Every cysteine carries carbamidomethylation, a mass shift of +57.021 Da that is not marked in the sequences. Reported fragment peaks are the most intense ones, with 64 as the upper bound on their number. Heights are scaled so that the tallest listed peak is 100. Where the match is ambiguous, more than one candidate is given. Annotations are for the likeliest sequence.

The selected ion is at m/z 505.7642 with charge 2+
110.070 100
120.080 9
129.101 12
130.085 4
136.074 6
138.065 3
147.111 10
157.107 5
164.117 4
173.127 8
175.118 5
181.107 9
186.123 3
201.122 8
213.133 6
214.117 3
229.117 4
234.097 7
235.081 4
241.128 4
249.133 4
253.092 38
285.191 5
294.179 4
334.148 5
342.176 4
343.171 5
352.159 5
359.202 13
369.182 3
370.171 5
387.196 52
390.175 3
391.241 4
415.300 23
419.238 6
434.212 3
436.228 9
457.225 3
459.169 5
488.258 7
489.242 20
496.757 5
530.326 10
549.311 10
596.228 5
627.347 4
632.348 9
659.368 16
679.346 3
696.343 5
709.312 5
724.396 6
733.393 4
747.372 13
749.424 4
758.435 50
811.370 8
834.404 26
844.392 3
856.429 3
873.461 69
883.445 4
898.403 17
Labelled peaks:
415.300  y3
530.326  y4
659.368  y5
758.435  y6
873.461  y7
253.092  b2
352.159  b3
596.228  b5
709.312  b6
186.123  y1-NH3
285.191  y2-NH3
856.429  y7-NH3
235.081  b2-H2O
334.148  b3-H2O
496.757  parent-H2O²⁺
201.122  internal VE-CO
229.117  internal VE
457.225  internal VEDL
459.169  internal DVED
110.070  Imm-H
Call: HDVEDLVR[+28.0313] (fair, 80%) / another sequence or form (speculative, 20%)

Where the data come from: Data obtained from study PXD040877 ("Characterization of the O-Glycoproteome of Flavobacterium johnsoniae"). The sample was obtained from Flavobacterium johnsoniae UW101. Recorded for this sample: strain: UW101; material: soluble fraction; extract: SDS-PAGE gel bands, trypsin digest. The proteins were cleaved with trypsin. The instrument in this experiment was Orbitrap Fusion Lumos.